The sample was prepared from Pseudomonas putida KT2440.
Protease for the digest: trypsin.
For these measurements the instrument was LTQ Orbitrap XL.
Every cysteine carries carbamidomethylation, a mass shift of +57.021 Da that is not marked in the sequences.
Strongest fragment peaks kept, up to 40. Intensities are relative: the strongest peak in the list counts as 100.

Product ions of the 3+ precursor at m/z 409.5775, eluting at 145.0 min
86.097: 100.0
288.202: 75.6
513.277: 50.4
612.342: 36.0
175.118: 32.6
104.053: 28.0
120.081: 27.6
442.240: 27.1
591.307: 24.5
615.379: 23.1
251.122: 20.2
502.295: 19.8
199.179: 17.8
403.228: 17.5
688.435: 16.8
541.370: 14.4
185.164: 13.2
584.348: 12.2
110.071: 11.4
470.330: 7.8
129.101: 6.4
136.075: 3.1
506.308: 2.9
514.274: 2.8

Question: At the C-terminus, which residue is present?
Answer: Arginine (R)

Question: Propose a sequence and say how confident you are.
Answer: RGIDAVLVDIR, almost certain, 99%

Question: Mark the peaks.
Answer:
| m/z | ion |
|---|---|
| 175.118 | y1 |
| 288.202 | y2 |
| 403.228 | y3 |
| 502.295 | y4 |
| 615.379 | y5 |
| 442.240 | b4 |
| 513.277 | b5 |
| 612.342 | b6 |
| 584.348 | a6 |
| 86.097 | imm. L/I |

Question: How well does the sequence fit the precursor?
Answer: m/z calculated: 409.5787. Resulting error: -2.9 ppm.

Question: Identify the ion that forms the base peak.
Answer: Peak m/z 86.097 -> imm. L/I: the immonium ion of leucine or isoleucine.

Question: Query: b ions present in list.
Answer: b4, b5 and b6.